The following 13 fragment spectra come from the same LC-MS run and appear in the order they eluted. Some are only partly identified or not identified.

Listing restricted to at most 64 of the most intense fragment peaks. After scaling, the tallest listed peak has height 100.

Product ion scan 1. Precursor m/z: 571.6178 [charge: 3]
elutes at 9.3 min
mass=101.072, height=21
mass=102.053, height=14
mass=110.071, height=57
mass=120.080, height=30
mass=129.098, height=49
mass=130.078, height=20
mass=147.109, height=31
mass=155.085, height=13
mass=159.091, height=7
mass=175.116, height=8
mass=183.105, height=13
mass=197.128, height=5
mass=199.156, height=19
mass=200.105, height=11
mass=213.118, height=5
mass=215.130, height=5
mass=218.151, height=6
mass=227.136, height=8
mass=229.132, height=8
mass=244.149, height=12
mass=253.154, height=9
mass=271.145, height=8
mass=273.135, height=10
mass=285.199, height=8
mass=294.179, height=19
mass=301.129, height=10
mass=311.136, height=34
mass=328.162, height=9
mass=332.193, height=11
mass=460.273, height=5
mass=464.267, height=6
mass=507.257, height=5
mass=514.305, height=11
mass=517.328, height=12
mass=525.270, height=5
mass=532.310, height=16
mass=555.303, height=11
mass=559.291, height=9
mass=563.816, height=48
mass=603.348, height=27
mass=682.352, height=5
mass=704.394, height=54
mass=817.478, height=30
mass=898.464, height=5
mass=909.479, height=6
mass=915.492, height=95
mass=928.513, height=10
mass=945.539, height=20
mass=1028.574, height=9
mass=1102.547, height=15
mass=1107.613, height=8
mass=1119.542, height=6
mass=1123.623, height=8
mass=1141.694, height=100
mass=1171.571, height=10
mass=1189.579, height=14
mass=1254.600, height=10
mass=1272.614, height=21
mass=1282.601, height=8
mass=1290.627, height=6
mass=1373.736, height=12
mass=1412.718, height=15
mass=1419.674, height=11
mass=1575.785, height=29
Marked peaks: {"y2": 294.18, "y12": 1412.72, "y13": 1575.79, "b2": 301.13, "b9": 1102.55, "b10": 1189.58, "b11": 1290.63, "b12": 1419.67, "b10-H2O": 1171.57, "b11-H2O": 1272.61, "a2": 273.14, "imm H": 110.07, "imm F": 120.08}
Peptide call: HYVRPTFSNSTEFK - outside chance

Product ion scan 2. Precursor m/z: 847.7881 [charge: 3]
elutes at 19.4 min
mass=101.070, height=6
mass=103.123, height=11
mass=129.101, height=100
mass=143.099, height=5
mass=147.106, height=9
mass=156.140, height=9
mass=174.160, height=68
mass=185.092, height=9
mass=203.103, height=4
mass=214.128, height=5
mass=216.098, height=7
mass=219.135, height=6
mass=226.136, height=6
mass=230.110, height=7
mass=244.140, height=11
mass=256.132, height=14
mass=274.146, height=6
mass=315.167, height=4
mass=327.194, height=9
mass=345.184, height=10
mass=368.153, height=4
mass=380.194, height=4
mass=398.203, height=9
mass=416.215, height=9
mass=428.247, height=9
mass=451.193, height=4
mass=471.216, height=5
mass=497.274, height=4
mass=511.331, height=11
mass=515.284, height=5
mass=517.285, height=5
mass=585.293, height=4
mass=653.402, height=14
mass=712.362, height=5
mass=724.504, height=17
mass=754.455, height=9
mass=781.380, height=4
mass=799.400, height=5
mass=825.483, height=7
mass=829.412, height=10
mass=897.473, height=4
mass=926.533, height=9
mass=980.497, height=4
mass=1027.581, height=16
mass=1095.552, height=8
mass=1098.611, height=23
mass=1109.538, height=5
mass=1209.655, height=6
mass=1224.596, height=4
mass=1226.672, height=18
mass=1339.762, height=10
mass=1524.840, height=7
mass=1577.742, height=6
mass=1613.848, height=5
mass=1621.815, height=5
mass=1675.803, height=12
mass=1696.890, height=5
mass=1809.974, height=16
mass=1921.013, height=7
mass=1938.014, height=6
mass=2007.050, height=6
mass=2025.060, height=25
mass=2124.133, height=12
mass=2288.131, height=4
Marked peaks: {"y4": 428.25, "y6": 653.40, "y7": 754.46, "y8": 825.48, "y9": 926.53, "y10": 1027.58, "y11": 1098.61, "y12": 1226.67, "y13": 1339.76, "y15": 1524.84, "y17": 1696.89, "y18": 1809.97, "y19": 1938.01, "y20": 2025.06, "y21": 2124.13, "b2": 203.10, "b5": 416.22, "b6": 515.28, "y1-H2O": 129.10, "y12-NH3": 1209.66, "y19-NH3": 1921.01, "y20-H2O": 2007.05, "b2-H2O": 185.09, "b3-H2O": 256.13, "b5-H2O": 398.20, "b6-H2O": 497.27, "b8-H2O": 712.36, "VSQ internal": 315.17, "imm Q": 101.07}
Peptide call: TTAAAVSQIGDGQIQATTATPKPSPK picked at isotope +2 - secure
Modified residues: none | Monoisotopic mass: 2538.3289 Da | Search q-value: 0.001

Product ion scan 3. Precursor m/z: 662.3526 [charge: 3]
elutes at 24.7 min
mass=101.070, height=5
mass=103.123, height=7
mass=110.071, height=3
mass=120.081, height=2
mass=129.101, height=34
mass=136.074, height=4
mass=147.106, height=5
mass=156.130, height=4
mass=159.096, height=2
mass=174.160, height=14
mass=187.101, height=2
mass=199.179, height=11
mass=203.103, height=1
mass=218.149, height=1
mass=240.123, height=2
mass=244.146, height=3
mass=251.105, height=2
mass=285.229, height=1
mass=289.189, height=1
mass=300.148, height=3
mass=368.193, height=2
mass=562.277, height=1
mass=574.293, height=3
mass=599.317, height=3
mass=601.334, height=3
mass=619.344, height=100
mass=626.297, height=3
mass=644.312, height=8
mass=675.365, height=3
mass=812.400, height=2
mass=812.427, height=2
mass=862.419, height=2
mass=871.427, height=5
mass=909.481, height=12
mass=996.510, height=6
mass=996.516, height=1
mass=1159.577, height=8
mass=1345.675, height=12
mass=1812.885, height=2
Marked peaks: {"y2": 218.15, "y3": 289.19, "y7": 675.37, "y8": 812.43, "y9": 909.48, "y10": 996.51, "y11": 1159.58, "y13": 1345.68, "y1-H2O": 129.10, "y17-NH3 2+": 871.43, "a2": 199.18, "imm Q": 101.07, "imm H": 110.07, "imm Y": 136.07}
Peptide call: LIQN(+0.98)GISVYSPHTAVDAAK - uncertain; LIQNGISVYSPHTAVDAAK picked at isotope +1 - outside chance
A deamidated peptide is hard to tell from a heavier isotope of the unmodified one.

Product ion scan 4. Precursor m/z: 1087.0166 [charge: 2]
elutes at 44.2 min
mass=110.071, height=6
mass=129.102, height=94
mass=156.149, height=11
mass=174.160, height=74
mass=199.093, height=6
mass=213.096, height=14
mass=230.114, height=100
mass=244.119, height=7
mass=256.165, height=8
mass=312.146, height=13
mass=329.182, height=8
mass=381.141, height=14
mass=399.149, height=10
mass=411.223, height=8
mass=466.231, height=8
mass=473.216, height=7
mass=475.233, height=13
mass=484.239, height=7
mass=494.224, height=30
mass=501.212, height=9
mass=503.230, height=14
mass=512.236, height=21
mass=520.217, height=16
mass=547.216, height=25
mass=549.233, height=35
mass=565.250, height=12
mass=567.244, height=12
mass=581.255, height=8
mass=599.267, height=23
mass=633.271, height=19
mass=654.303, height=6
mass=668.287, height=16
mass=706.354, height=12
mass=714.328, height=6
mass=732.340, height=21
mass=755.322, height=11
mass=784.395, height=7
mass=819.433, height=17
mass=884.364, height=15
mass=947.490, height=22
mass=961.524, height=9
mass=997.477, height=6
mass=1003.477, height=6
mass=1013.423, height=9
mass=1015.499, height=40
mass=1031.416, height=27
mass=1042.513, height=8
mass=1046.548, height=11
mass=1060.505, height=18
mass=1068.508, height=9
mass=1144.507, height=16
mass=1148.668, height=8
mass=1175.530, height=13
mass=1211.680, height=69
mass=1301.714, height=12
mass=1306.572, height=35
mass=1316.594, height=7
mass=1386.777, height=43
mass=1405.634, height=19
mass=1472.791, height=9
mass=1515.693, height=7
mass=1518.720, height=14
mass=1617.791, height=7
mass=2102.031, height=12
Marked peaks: {"y9": 1003.48, "y10": 1060.51, "y11": 1175.53, "y12": 1306.57, "y13": 1405.63, "y14": 1518.72, "y15": 1617.79, "b6": 654.30}
Peptide call: ENPDVVLVMDGGQGTELENR picked at isotope +1 - probable
Modified residues: none | Monoisotopic mass: 2171.0165 Da | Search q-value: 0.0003

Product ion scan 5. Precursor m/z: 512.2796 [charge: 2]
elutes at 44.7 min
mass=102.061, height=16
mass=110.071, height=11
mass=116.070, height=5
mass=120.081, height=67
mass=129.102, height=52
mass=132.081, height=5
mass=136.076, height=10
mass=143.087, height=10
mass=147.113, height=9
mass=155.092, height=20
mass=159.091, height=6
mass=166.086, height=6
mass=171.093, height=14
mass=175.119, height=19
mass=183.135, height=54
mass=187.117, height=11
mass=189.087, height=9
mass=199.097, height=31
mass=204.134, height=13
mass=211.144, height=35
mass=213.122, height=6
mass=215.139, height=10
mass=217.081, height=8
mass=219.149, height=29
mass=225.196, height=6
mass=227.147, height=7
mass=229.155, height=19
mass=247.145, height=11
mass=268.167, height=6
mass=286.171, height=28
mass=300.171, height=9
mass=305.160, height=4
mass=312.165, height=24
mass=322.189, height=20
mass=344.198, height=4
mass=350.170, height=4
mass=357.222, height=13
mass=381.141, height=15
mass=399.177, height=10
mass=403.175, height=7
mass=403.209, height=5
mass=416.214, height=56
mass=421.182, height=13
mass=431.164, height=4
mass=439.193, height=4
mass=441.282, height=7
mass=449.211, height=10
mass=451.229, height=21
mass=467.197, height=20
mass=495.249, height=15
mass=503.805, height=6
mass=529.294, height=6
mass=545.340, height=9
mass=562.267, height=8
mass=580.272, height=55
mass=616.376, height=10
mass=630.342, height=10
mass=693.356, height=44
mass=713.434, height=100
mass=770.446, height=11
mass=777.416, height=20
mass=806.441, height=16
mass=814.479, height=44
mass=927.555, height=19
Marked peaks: {"y1": 147.11, "y2": 204.13, "y4": 416.21, "y5": 529.29, "y6": 630.34, "y7": 777.42, "b2": 247.15, "y1-H2O": 129.10, "a2": 219.15, "imm F": 120.08}
Peptide call: VFFTIPDGK - probable
Modified residues: none | Monoisotopic mass: 1022.5437 Da | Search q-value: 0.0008 | Termini: one end was not made by the enzyme

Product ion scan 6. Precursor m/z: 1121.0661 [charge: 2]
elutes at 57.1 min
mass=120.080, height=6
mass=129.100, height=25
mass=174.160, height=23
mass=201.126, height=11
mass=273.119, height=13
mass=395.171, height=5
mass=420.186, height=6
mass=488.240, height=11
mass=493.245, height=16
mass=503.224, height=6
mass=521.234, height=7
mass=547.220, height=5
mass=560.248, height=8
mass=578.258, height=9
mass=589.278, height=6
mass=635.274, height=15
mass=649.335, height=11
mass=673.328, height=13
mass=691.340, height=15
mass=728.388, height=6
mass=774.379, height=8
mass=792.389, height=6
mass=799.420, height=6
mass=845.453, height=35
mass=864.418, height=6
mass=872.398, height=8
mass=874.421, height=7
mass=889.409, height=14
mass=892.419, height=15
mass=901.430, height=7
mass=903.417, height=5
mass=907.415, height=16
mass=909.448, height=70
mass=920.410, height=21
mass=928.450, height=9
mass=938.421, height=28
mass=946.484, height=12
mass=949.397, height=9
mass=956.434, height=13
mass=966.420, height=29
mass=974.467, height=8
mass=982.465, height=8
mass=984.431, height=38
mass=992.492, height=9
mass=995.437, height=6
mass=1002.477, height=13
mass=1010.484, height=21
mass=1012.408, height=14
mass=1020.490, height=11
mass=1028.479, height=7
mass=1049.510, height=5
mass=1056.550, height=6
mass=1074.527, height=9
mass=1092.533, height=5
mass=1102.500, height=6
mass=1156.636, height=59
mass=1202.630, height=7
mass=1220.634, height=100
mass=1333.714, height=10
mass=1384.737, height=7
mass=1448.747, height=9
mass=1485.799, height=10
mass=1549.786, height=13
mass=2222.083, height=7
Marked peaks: {"y4": 493.25, "y6": 649.34, "y8": 909.45, "y9": 1010.48, "y11": 1220.63, "y12": 1333.71, "y13": 1448.75, "y14": 1549.79, "b3": 273.12, "b4": 420.19, "b5": 521.23, "b6": 578.26, "b7": 691.34, "b8": 792.39, "b9": 907.42, "b10": 1020.49, "y8-CH4SO": 845.45, "y8-NH3": 892.42, "y9-H2O": 992.49, "y11-CH4SO": 1156.64, "y11-H2O": 1202.63, "y13-CH4SO": 1384.74, "y14-CH4SO": 1485.80, "b5-H2O": 503.22, "b6-H2O": 560.25, "b7-H2O": 673.33, "b8-H2O": 774.38, "b9-H2O": 889.41, "b10-H2O": 1002.48, "imm F": 120.08}
Peptide call: SGQFTGLTDIPLTPYGVAQM(+15.99)K picked at isotope +1 - secure
Modified residues: oxidation on M20 | Monoisotopic mass: 2239.1195 Da | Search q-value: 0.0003

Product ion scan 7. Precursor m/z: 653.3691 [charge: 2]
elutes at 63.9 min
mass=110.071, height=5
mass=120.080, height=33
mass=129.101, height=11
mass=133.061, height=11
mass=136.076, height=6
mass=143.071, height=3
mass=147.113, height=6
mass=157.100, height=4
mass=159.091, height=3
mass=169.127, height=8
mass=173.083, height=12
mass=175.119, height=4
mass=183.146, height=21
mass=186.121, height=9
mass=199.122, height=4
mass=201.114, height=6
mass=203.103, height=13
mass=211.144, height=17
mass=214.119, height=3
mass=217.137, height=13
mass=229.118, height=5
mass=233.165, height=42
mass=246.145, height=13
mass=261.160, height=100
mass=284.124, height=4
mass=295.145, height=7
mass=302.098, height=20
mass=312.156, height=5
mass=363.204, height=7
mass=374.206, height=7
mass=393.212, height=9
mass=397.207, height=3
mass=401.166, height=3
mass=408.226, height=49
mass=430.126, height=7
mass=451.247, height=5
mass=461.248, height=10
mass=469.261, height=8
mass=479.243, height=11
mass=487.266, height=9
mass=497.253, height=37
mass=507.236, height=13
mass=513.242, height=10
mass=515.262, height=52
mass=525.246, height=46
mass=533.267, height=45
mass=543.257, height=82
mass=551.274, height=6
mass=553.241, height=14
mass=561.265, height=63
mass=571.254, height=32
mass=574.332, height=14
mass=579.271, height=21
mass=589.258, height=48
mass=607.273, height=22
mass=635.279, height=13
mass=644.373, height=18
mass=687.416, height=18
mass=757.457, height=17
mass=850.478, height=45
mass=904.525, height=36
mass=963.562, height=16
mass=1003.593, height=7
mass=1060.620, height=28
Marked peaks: {"y1": 175.12, "y4": 461.25, "y5": 574.33, "y6": 687.42, "y7": 850.48, "y8": 963.56, "y9": 1060.62, "a2": 217.14, "imm Y": 136.08}
Peptide call: MLPLYLLTNAR picked at isotope +1 - probable
Modified residues: none | Monoisotopic mass: 1303.7322 Da | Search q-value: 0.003

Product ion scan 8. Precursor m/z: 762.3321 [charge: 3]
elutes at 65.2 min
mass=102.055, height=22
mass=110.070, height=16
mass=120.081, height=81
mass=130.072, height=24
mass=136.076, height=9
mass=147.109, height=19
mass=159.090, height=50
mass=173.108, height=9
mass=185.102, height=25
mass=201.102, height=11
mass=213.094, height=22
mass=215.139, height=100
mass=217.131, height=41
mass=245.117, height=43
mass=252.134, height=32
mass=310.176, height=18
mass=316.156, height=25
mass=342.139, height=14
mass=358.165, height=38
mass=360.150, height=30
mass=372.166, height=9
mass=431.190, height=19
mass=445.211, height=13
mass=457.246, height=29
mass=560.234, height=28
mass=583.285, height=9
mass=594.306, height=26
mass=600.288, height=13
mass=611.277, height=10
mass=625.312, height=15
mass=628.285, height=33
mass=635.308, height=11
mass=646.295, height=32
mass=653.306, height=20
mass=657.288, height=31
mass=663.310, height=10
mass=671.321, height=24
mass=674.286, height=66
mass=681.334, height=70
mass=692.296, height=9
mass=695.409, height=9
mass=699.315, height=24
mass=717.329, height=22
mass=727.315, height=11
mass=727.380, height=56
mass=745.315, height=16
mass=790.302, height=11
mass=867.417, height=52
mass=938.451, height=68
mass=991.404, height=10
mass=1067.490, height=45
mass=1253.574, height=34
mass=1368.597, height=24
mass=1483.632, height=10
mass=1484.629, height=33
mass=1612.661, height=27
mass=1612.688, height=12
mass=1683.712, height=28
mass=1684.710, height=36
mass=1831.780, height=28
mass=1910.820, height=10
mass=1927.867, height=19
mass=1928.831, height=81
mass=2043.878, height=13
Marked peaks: {"y2": 310.18, "y3": 457.25, "y4": 594.31, "y5": 681.33, "y6": 867.42, "y7": 938.45, "y8": 1067.49, "y9": 1253.57, "y10": 1368.60, "y11": 1483.63, "y12": 1612.66, "y13": 1683.71, "b3": 358.17, "y15-NH3": 1910.82, "a2": 215.14, "SHF internal": 372.17, "DPFA internal": 431.19, "PFAE internal": 445.21, "PFAED internal": 560.23, "imm E": 102.06, "imm H": 110.07, "imm F": 120.08, "imm Y": 136.08, "imm W": 159.09, "y13 iso1": 1684.71}
Peptide call: IEDPFAEDDWEAWSHFYK - secure
Modified residues: none | Monoisotopic mass: 2283.9749 Da | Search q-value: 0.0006 | Termini: one end was not made by the enzyme

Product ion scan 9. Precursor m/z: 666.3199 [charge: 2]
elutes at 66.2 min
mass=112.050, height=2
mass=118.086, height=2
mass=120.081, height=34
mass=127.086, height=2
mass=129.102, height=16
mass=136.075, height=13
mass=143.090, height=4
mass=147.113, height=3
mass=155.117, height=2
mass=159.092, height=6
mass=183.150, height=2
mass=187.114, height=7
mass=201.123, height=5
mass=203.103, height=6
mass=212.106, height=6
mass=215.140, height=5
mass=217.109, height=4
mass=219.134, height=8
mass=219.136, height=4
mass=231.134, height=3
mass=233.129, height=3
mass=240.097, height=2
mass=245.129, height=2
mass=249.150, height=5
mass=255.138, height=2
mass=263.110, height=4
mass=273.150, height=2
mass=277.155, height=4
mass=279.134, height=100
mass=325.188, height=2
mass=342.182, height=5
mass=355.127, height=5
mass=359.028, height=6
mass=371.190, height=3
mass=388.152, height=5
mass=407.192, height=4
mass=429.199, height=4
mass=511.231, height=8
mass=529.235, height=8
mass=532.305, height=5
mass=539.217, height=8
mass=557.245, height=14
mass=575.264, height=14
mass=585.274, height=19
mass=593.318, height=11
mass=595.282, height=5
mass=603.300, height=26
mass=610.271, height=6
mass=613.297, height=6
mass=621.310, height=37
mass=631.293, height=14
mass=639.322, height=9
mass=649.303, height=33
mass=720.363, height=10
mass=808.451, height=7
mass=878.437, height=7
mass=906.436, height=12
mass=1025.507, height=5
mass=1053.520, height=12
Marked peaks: {"y2": 279.13, "b3": 407.19, "b6": 720.36, "b7": 906.44, "a7": 878.44, "DLEA internal": 429.20, "imm F": 120.08, "imm Y": 136.08, "imm W": 159.09}
Peptide call: KYDLEAWFPY - uncertain

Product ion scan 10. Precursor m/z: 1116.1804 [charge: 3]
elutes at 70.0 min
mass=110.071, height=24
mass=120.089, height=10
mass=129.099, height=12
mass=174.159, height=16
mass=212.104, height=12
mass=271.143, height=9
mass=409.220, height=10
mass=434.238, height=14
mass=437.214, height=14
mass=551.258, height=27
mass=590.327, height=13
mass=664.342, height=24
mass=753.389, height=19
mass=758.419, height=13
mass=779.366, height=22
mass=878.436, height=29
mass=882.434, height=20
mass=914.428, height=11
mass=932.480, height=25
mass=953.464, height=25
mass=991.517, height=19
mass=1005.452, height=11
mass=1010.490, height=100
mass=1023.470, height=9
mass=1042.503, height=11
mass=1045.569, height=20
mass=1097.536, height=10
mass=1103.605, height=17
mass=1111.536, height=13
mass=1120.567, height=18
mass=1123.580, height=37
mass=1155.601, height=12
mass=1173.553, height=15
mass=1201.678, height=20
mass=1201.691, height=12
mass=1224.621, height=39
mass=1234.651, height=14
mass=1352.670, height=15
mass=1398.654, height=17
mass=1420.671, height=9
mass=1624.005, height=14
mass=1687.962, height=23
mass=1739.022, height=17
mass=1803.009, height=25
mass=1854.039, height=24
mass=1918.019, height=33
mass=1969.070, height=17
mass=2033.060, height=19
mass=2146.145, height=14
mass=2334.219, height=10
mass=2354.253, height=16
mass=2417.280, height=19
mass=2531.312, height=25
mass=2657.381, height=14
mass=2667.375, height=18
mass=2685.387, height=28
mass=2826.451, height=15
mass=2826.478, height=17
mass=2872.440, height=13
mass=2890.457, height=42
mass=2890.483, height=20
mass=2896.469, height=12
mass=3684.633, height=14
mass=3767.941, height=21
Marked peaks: {"y4": 434.24, "y6": 590.33, "y7": 753.39, "y8": 882.43, "y9": 953.46, "y10": 1010.49, "y11": 1123.58, "y12": 1224.62, "y13": 1352.67, "b9": 914.43, "b13": 1398.65}
Peptide call: VGEGPFPTEQLNEYGDM(+15.99)LQTIGAEYGVTTGR picked at isotope +1 - uncertain; VGEGPFPTEQLN(+0.98)EYGDM(+15.99)LQTIGAEYGVTTGR - outside chance
A deamidated peptide is hard to tell from a heavier isotope of the unmodified one.

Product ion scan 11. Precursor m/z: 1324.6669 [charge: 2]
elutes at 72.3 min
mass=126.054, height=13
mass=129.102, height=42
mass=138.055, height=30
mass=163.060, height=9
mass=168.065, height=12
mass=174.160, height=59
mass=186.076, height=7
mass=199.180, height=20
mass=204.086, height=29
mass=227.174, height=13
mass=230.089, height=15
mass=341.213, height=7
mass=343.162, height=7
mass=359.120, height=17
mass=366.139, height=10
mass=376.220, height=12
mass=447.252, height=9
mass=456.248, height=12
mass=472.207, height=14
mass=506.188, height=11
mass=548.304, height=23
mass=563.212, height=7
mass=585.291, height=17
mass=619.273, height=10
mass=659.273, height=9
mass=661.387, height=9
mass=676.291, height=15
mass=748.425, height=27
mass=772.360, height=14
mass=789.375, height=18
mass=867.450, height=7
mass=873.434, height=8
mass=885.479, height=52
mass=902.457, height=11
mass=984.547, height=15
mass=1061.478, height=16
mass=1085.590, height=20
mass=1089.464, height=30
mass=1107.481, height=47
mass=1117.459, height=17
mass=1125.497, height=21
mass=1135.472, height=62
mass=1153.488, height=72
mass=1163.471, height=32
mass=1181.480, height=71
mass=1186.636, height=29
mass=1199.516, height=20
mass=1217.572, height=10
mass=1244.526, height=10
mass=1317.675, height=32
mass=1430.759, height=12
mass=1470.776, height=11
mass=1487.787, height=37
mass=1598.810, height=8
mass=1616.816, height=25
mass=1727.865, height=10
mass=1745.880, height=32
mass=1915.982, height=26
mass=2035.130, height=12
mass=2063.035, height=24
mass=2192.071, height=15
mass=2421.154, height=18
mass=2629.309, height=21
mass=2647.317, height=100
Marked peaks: {"y3": 376.22, "y4": 447.25, "y5": 548.30, "y6": 661.39, "y7": 748.43, "y8": 885.48, "y9": 984.55, "y10": 1085.59, "y11": 1186.64, "y12": 1317.68, "y13": 1430.76, "y14": 1487.79, "y15": 1616.82, "y16": 1745.88, "y16 2+": 873.43, "y18": 1915.98, "y19": 2063.04, "y20": 2192.07, "y22": 2421.15, "b2": 227.17, "b3": 341.21, "b4": 456.25, "b5": 585.29, "b7": 789.38, "b8": 902.46, "b11": 1217.57, "y1-H2O": 129.10, "y14-NH3": 1470.78, "y15-H2O": 1598.81, "y16-H2O": 1727.87, "b7-NH3": 772.36, "a2": 199.18, "prec": 2647.32, "IND internal": 343.16, "NDE internal": 359.12, "NDEF internal": 506.19}
Peptide call: IINDEFGIEEGLMTTVHSITATQK picked at isotope +1 - secure
Modified residues: none | Monoisotopic mass: 2646.3211 Da | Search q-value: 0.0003

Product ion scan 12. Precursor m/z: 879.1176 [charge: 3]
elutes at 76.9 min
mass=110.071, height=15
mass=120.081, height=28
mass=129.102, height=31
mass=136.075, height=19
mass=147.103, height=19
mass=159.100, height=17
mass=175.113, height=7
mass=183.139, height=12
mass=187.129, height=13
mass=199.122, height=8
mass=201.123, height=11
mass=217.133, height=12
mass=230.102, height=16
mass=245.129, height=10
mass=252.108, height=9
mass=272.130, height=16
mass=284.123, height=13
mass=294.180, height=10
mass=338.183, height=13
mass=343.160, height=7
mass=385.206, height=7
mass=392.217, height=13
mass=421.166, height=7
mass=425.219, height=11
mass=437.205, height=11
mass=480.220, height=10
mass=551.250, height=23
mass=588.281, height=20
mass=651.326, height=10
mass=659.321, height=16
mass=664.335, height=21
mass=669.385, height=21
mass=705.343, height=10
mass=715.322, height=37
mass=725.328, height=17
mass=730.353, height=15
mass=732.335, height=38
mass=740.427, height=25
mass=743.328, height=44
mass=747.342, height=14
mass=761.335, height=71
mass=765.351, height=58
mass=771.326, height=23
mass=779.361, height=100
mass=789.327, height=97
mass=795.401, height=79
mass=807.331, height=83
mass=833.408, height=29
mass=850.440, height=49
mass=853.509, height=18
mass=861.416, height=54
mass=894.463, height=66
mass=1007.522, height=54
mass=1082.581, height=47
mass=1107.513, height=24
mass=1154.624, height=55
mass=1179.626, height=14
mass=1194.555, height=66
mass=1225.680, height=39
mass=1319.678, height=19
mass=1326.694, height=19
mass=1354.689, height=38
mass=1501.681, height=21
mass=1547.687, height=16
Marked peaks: {"y2": 294.18, "y3": 425.22, "y4": 588.28, "y5": 659.32, "y6": 730.35, "y9": 1107.51, "y10": 1194.56, "b6": 669.39, "b7": 740.43, "b8": 853.51, "b10": 1082.58, "b11": 1179.63, "b12": 1326.69, "y1-H2O": 129.10, "imm F": 120.08, "imm Y": 136.08}
Peptide call: KNIDVVAINDPFISVDYAAYMFK picked at isotope +2 - secure
Modified residues: none | Monoisotopic mass: 2632.3247 Da | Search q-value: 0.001

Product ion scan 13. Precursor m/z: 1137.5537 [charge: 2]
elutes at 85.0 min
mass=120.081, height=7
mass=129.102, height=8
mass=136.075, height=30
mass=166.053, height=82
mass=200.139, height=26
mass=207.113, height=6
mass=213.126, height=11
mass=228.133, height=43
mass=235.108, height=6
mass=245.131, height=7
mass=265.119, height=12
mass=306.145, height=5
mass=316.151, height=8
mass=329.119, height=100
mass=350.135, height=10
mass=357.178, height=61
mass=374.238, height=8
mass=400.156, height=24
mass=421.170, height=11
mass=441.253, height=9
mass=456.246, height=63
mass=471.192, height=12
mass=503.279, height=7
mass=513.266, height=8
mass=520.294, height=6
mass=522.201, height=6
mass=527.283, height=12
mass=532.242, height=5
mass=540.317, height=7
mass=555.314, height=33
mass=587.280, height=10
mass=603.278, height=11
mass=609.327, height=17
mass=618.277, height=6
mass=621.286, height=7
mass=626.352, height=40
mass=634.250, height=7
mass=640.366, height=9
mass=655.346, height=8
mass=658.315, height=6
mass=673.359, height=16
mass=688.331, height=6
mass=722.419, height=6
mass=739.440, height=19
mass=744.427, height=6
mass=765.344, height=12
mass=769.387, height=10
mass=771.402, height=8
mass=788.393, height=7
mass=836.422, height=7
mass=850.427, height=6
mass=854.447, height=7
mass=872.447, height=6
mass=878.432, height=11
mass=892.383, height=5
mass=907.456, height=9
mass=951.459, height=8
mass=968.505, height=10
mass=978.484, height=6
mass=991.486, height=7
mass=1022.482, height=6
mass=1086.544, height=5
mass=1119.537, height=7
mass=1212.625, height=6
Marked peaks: {"y1": 166.05, "y2": 329.12, "y3": 400.16, "y4": 471.19, "y5": 634.25, "b2": 228.13, "b3": 357.18, "b4": 456.25, "b5": 555.31, "b6": 626.35, "b7": 739.44, "b9": 968.51, "b11": 1212.63, "y2-CH4SO": 265.12, "b6-NH3": 609.33, "a2": 200.14, "YA-CO internal": 207.11, "YA internal": 235.11, "PF internal": 245.13, "YAA internal": 306.15, "TVD internal": 316.15, "DYA internal": 350.14, "DYAA internal": 421.17, "PFITVD internal": 673.36, "imm F": 120.08, "imm Y": 136.08}
Peptide call: NIEVVAINDPFITVDYAAYM(+15.99) - secure
Modified residues: oxidation on M20 | Monoisotopic mass: 2273.0926 Da | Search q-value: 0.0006 | Termini: one end was not made by the enzyme

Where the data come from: For digestion, trypsin was used.